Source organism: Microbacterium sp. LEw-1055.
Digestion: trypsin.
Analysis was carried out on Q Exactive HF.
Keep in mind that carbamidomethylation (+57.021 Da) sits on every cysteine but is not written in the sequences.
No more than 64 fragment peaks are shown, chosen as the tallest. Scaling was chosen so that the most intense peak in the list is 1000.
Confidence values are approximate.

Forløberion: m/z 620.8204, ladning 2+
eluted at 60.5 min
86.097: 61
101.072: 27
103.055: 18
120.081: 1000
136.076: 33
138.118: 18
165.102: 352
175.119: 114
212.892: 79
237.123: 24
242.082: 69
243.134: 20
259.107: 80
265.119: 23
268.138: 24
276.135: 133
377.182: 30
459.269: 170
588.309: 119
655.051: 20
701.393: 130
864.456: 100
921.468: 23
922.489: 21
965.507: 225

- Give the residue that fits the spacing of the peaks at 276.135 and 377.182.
  Observed 101.047, residue mass 101.048, matched to threonine (T).

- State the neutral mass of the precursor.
  It is 1239.626 Da, since (m/z − 1.00728) × 2 gives that value.

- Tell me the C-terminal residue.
  R, that is, arginine.

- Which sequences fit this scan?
  1) FQTYLEGVQR 99%

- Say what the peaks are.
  {"immonium L/I": 86.097, "immonium Q": 101.072, "immonium F": 120.081, "immonium Y": 136.076, "y1+": 175.119, "internal TY-CO": 237.123, "internal LE": 243.134, "b2-NH3+": 259.107, "internal TY": 265.119, "b2+": 276.135, "b3+": 377.182, "y4+": 459.269, "y5+": 588.309, "y6+": 701.393, "y7+": 864.456, "y8+": 965.507}